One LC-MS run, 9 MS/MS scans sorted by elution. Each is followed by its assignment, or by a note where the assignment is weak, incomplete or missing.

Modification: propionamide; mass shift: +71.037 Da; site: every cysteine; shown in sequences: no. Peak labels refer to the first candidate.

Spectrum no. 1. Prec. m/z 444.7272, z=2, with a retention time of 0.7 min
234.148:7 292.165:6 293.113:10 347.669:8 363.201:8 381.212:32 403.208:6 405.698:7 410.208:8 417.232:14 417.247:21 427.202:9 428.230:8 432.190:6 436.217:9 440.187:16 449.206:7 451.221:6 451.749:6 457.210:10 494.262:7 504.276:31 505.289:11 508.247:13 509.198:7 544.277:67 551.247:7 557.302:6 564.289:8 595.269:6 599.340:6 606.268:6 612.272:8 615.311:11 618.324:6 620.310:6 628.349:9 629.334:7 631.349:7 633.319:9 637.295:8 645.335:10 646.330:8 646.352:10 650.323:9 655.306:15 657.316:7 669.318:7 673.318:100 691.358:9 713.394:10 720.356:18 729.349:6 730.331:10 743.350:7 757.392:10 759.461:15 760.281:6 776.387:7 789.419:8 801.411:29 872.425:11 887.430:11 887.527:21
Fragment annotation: y2 = 234.148 | y3 = 381.212 | y4 = 544.277 | y5 = 673.318 | y6 = 801.411 | b4 = 508.247 | b5 = 655.306 | y3-18 = 363.201 | b5-18 = 637.295 | parent-17^2 = 436.217
Sequences that fit:
  SKEYFSK (75%)
Precursor neutral mass: 887.440 Da

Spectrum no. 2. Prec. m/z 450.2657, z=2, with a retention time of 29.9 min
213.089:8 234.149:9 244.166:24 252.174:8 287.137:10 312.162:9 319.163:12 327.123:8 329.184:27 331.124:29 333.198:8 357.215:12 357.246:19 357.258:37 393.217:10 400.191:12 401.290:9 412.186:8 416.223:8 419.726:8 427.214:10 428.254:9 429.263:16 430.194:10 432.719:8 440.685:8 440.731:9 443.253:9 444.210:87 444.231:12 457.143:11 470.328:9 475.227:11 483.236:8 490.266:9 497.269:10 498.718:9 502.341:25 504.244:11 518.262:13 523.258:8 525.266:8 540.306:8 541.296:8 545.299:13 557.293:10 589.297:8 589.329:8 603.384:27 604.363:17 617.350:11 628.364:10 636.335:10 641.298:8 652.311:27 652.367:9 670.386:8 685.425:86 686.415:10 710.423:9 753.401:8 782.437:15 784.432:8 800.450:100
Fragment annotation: y6 = 686.415 | y7 = 800.450 | b4 = 444.210 | b5 = 557.293 | b7 = 753.401 | y7-18 = 782.437 | b6-18 = 636.335
Sequences that fit:
  VNTELPVK (60%)
  VENTVLPK (15%)
More than one sequence is compatible with the scan.
Precursor neutral mass: 898.517 Da

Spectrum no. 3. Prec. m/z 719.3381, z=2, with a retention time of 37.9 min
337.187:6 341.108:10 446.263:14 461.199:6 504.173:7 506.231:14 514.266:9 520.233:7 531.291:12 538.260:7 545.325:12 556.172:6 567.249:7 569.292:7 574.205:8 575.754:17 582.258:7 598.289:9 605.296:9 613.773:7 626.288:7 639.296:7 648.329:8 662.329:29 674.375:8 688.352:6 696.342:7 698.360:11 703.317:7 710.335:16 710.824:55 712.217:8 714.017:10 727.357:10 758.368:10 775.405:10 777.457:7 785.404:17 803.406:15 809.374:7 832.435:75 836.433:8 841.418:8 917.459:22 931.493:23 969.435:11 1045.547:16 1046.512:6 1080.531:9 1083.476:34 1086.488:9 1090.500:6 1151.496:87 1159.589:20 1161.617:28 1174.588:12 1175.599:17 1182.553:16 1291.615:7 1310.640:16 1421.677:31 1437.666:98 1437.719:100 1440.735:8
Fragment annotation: y4 = 446.263 | y5 = 545.325 | y6 = 674.375 | y7 = 803.406 | y8 = 917.459 | y9 = 1080.531 | y7-18 = 785.404 | b3-17 = 341.108 | b4-17 = 504.173 | parent-18^2 = 710.335 | parent-17^2 = 710.824
Sequences that fit:
  QDNYNEEVADLK (95%)
Mods: none
Mass error: +13.7 ppm
Explained intensity: 17%
Protein: Activating signal cointegrator 1 complex subunit 3 (ASCC3, Q8N3C0)
Precursor neutral mass: 1436.662 Da

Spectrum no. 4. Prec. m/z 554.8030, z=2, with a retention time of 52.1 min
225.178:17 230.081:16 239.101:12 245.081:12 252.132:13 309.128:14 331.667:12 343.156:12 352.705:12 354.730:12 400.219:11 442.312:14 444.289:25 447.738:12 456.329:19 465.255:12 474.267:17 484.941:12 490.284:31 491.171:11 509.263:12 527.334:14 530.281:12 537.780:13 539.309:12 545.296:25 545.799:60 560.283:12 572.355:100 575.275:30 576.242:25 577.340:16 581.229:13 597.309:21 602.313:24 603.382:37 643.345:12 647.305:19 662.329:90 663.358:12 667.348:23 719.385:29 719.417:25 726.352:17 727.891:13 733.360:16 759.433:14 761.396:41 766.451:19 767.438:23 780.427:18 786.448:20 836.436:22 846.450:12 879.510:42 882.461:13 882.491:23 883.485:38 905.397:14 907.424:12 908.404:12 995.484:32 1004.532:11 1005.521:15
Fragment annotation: y4 = 490.284 | y5 = 603.382 | y7 = 879.510 | b2 = 230.081 | b3 = 343.156 | parent-18^2 = 545.799
Sequences that fit:
  NDLYLTLEK (35%)
Precursor neutral mass: 1107.591 Da

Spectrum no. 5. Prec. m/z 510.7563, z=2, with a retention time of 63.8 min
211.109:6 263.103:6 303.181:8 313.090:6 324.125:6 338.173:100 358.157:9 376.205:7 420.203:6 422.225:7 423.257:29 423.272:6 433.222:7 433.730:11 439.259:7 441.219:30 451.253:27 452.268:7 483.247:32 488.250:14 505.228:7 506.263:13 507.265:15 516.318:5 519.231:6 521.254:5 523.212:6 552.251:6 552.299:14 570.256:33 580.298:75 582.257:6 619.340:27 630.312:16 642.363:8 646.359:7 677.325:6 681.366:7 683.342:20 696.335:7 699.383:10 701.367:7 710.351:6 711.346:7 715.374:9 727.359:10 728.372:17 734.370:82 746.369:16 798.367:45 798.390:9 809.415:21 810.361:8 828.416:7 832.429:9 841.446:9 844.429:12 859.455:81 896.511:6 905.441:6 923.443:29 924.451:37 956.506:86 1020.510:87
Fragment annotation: -
Sequences that fit: no confident match
Precursor neutral mass: 1019.498 Da

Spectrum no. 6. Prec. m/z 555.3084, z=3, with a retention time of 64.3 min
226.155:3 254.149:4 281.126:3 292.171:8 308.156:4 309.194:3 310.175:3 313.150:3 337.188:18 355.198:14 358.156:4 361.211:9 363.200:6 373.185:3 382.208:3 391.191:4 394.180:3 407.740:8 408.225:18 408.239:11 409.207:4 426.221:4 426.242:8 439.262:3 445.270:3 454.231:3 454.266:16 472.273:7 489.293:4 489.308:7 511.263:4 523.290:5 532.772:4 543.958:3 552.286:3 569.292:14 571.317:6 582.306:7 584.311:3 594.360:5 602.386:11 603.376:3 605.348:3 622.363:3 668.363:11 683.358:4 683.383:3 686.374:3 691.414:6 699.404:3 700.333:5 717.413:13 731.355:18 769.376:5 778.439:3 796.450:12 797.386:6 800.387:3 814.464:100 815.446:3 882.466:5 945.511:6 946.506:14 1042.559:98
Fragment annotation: -
Sequences that fit: unassigned
Precursor neutral mass: 1662.903 Da

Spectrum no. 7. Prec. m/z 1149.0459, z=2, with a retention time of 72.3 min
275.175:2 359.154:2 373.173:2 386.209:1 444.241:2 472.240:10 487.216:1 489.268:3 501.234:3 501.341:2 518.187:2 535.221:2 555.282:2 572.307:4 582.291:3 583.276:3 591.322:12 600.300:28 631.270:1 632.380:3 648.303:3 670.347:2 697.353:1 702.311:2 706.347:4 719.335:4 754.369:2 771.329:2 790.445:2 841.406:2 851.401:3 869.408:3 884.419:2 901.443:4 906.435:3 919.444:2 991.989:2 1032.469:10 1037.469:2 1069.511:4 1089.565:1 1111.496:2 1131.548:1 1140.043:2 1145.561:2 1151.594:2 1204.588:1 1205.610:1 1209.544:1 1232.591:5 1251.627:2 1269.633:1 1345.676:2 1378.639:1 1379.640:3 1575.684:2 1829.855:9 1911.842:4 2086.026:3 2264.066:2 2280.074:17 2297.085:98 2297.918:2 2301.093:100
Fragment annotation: -
Sequences that fit: unidentified
Precursor neutral mass: 2296.077 Da
Some peaks fit a peptide that may have been co-isolated: QGEYGLASICNGGGGASAMLIQK, 2+, precursor 1148.55. Ions: y4 = 501.341 | y5 = 632.380 | b6 = 648.303 | b7 = 719.335 | y7 = 790.445 | y12 = 1089.565

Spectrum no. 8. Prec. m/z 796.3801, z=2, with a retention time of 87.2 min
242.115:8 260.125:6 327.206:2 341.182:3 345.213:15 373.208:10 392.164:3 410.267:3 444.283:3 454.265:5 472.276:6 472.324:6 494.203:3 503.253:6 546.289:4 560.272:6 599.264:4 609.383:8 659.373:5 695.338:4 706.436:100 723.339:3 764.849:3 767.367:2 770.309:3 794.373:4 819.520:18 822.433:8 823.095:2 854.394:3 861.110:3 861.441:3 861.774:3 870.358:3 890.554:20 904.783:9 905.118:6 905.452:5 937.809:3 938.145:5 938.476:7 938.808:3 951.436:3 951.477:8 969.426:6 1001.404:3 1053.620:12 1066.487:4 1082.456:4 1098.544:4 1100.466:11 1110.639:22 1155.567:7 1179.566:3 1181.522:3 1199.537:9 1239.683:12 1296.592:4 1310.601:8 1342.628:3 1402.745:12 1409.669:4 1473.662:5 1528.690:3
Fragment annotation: -
Sequences that fit: no peptide assigned
Precursor neutral mass: 1590.746 Da

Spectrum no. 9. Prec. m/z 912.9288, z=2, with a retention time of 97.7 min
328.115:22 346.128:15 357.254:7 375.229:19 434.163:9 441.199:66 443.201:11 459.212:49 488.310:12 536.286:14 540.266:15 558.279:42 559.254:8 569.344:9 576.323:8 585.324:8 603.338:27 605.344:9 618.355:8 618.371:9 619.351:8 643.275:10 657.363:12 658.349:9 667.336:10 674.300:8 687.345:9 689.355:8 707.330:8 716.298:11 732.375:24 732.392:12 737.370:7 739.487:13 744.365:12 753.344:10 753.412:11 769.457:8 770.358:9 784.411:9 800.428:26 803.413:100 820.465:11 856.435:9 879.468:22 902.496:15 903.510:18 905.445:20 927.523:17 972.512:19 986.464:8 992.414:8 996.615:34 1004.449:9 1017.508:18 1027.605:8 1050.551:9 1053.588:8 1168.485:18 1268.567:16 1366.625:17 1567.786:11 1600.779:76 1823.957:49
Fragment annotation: -
Sequences that fit: no confident match
Precursor neutral mass: 1823.843 Da

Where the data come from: organism=Homo sapiens. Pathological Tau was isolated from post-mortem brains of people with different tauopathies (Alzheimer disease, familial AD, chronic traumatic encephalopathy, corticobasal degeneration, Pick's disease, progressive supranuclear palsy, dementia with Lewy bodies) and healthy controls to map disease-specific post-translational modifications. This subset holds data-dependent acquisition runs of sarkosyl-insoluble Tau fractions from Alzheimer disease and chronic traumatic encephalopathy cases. Conditions of this sample: material: cerebral cortex; clinical group: chronic traumatic encephalopathy; extract: sarkosyl-insoluble fraction. The digesting enzyme was trypsin. MS/MS acquired on timsTOF Pro.